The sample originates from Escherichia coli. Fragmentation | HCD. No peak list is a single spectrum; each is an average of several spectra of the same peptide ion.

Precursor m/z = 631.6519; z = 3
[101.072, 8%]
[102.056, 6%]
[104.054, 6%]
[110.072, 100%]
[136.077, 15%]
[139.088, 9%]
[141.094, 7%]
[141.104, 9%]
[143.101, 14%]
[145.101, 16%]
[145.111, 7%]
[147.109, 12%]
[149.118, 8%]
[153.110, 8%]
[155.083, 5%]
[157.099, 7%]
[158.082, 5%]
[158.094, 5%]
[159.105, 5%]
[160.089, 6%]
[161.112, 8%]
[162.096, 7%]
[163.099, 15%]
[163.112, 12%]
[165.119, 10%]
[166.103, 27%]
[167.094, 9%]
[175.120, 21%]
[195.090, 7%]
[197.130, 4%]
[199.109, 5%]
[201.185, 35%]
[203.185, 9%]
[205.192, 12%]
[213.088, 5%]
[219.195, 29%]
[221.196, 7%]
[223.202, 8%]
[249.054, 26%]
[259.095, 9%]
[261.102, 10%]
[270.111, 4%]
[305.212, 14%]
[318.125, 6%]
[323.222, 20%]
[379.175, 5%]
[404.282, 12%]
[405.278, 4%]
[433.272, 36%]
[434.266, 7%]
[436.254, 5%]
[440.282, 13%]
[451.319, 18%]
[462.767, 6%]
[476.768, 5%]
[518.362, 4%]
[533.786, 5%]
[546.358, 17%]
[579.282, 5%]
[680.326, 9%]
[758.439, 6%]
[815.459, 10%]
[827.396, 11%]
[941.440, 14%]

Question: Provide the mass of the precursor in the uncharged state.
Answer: 1891.934 Da, calculated as (m/z − 1.00728) × 3.

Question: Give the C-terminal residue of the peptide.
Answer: Arginine, i.e. R.

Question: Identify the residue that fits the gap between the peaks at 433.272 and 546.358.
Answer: The observed gap, 113.086, agrees with the residue mass of leucine or isoleucine (L/I), 113.084.

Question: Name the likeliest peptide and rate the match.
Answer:
  (+304.21)-QLPDGHNFTLMC(+57.02)R [99%]

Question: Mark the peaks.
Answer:
Imm-Q 101.072
Imm-M 104.054
Imm-H 110.072
y1-NH3 158.094
y1 175.120
int PDG 270.111
whole tag 305.212
y2-NH3 318.125
a1 405.278
b1 433.272
b6^2+ 476.768
a2 518.362
b7^2+ 533.786
b2 546.358
y4 579.282
y5 680.326
b4 758.439
b5 815.459
y6 827.396
y7 941.440

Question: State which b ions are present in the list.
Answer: b1, b2, b4, b5, b6 and b7.

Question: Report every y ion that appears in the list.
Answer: y1, y4, y5, y6 and y7.